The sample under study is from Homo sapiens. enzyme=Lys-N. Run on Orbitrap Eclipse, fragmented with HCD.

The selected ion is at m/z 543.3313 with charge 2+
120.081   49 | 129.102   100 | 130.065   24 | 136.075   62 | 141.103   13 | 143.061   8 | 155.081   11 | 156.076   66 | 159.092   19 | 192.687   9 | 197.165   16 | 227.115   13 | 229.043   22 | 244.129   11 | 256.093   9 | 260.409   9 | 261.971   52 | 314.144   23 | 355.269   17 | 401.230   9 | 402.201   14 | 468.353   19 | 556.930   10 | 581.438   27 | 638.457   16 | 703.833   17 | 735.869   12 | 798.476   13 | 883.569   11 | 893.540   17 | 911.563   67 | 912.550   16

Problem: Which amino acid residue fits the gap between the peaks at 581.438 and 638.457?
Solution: The gap is 57.019, which matches glycine (G), residue mass 57.021.

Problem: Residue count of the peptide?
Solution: Residues: 11.

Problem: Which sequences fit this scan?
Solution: KILIIGESGVG, probability 0.99

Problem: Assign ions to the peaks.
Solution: b3 355.269, b4 468.353, b5 581.438, b6 638.457, b9-H2O 893.540, SGV internal 244.129

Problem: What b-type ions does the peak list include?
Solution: b3, b4, b5 and b6.

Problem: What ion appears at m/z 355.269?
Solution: m/z 355.269 = b3; the first 3 residues (KIL), charge 1+.

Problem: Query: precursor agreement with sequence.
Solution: Calculation gives m/z 543.3319, hence an error of -1.1 ppm.